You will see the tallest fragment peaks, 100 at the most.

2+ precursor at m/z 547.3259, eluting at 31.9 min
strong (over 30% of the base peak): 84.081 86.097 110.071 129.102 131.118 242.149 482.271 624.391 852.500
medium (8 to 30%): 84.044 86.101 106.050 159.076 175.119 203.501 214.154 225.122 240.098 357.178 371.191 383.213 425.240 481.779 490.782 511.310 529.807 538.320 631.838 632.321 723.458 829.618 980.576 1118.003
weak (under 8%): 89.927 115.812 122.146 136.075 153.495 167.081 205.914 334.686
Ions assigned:
ion	m/z
y1 +R	175.119
y3 +HA	383.213
y4 +K	511.310
y5 +L	624.391
y6 +V	723.458
y7 +E	852.500
y8 2+ +Q	490.782
b2 +IQ	242.149
b3 +E	371.191
y8-H2O 2+	481.779
y8-NH3 2+	482.271
b2-NH3	225.122
a2	214.154
p-H2O 2+	538.320
internal-QEV	357.178
imm E-H2O	84.044
imm K-NH3	84.081
imm L/I	86.097
imm H	110.071
Putative peptide: IQEVLKHAR
ID confidence: very high
Formula: C48H84N16O13; Bonds covered: 7 of 8; Source protein: Large ribosomal subunit protein bL20m (MRPL20, Q9BYC9); Precursor neutral mass: 1092.637 Da; Residues the ladder does not order: H7-A8

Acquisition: Species listed for the study: Homo sapiens and Mus musculus. Proteins were digested with trypsin. MS instrument: Q Exactive.